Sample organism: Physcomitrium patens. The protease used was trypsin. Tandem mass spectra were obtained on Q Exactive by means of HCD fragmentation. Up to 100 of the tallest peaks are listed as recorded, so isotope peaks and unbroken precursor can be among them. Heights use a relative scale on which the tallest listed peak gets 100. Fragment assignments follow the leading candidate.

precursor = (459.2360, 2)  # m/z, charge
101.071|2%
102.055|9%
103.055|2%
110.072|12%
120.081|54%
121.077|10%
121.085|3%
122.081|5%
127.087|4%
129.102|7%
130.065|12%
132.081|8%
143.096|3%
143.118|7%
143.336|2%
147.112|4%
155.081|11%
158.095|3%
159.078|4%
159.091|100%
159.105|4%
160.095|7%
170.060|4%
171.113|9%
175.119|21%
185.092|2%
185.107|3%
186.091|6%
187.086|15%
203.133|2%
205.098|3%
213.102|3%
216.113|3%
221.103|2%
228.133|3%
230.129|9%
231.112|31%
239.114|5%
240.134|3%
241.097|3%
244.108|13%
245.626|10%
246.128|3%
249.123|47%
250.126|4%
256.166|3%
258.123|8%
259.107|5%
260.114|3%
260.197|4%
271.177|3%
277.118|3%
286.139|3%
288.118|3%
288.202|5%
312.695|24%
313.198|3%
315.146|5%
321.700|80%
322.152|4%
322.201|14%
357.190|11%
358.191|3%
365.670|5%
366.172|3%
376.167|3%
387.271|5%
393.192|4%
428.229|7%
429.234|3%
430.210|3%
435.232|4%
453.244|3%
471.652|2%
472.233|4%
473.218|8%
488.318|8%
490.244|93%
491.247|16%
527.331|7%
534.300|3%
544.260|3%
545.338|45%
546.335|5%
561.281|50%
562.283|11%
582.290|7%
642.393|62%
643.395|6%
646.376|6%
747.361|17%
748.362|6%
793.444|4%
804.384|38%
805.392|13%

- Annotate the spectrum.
  159.091 (imm(W)), 490.244 (y4), 561.281 (y5), 804.384 (y7), 175.119 (y1), 747.361 (y6), 491.247 (y4 M+1), 805.392 (y7 M+1), 357.190 (b3), 562.283 (y5 M+1), 245.626 (y4^2+), 171.113 (b2), 473.218 (y4-NH3), 143.118 (a2), 428.229 (b4), 160.095 (imm(W) M+1), 748.362 (y6 M+1), 365.670 (y6-NH3^2+), 315.146 (int GWA), 472.233 (y4-H2O), 393.192 (y3), 158.095 (y1-NH3), 544.260 (y5-NH3), 366.172 (y6-NH3^2+ M+1), 429.234 (b4 M+1), 246.128 (y4^2+ M+1), 376.167 (y3-NH3), 358.191 (b3 M+1)

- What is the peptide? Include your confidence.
  LGWAPSMR
Assignment confidence: 99%
Probably co-isolated: EFPGTVLR/2 at m/z 459.76, with 277.118 (b2), 288.202 (y2), 387.271 (y3), 488.318 (y4), 545.338 (y5), 642.393 (y6)